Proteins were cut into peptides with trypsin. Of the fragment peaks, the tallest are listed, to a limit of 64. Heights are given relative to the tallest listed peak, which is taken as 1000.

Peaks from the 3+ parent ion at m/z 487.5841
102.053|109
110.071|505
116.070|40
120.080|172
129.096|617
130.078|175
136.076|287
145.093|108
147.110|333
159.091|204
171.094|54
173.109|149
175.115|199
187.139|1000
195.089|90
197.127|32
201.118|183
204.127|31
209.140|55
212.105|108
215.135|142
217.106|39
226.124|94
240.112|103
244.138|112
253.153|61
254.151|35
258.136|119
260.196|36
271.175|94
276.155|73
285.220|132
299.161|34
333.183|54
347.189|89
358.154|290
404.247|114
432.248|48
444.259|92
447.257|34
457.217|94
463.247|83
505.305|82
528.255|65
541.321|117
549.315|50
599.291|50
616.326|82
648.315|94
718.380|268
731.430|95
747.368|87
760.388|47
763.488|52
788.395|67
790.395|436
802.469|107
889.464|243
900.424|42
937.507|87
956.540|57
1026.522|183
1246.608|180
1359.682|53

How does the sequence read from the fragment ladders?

The precursor appears at m/z 487.5841 with charge 3+; its neutral mass is 1459.730 Da.

y series | from C-terminus | start H2O + H+ (19.018):
y1 147.110: +128.092 = K
y2 276.155: +129.045 = E
y3 347.189: +71.034 = A
y 648.315: +301.126 = tentatively D + W, order unknown
y 790.395: +142.080 = a gap consistent with A + A
y 889.464: +99.069 = V
y 1026.522: +137.058 = H
y 1246.608: +220.086 = tentatively G + Y, order unknown
y 1359.682: +113.074 = L/I
Remainder from the last y ion to MH+: 101.06 = T

These steps get as far as TL<gap 220.086>HV<gap 142.080><gap 301.126>AEK, leaving the gaps open. Read L as L or I.

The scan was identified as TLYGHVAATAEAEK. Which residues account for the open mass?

YG accounts for the 220.086 gap (calc. 220.085).
AA accounts for the 142.080 gap (calc. 142.074).
TAE accounts for the 301.126 gap (calc. 301.127).
Total: 1459.731 Da calculated, 1459.730 Da from the precursor.

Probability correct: 99%
Identified fragments: {"147.110": "y1", "276.155": "y2", "347.189": "y3", "648.315": "y6", "790.395": "y8", "889.464": "y9", "1026.522": "y10", "1246.608": "y12", "1359.682": "y13", "215.135": "b2", "197.127": "b2-H2O", "457.217": "YGHV internal", "110.071": "Imm-H", "136.076": "Imm-Y"}